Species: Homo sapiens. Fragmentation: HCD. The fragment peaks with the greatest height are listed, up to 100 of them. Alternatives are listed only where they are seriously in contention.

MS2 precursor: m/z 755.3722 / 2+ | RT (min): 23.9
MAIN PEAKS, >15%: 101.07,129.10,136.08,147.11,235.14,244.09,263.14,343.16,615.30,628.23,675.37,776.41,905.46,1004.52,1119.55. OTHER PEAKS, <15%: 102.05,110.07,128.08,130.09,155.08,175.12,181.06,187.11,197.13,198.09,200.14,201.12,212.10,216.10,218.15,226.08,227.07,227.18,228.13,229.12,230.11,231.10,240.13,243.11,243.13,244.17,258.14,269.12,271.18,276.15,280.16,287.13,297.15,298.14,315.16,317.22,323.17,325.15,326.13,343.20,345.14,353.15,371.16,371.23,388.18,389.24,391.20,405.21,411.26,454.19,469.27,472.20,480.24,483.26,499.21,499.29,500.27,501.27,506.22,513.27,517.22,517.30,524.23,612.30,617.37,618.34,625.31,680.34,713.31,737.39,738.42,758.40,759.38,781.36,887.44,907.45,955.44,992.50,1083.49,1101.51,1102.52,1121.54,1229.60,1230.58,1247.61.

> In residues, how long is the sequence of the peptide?
Residues: 13.

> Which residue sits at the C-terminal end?
K, that is, lysine.

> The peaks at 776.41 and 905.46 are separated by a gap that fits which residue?
The interval measures 129.05 and matches glutamate (E), residue mass 129.04.

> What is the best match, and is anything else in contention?
YVQDVETGTQLEK
Confidence: 99%
Close rivals: none close

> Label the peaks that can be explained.
immonium Q (101.07), immonium E (102.05), y1-H2O (129.10), y1-NH3 (130.09), immonium Y (136.08), y1 (147.11), VQ-CO internal (200.14), VE-CO internal (201.12), TQ-H2O internal (212.10), QD-CO internal (216.10), VQ internal (228.13), VE internal (229.12), TQ internal (230.11), ET internal (231.10), a2 (235.14), LE internal (243.13), QD internal (244.09), y2-H2O (258.14), b2 (263.14), GTQ-H2O internal (269.12), y2 (276.15), GTQ internal (287.13), VQD internal (343.16), TQL internal (343.20), y3-H2O (371.23), TGTQ internal (388.18), y3 (389.24), b3 (391.20), QDVE internal (472.20), y4-H2O (499.29), y4-NH3 (500.27), b4 (506.22), y4 (517.30), y11-H2O(2+) (615.30), y5 (618.34), y6 (675.37), y7-H2O (758.40), y7-NH3 (759.38), y7 (776.41), y8-H2O (887.44), y8 (905.46), y9 (1004.52), y10-NH3 (1102.52), y10 (1119.55), y11-H2O (1229.60), y11-NH3 (1230.58), y11 (1247.61)

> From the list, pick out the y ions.
y1, y2, y3, y4, y5, y6, y7, y8, y9, y10 and y11.

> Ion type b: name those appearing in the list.
b2, b3 and b4.

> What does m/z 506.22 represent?
The ion observed at m/z 506.22 is b4. It represents the first 4 residues (YVQD), charge 1+.

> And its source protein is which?
Staphylococcal nuclease domain-containing protein 1 (SND1, Q7KZF4), residues 697 to 709.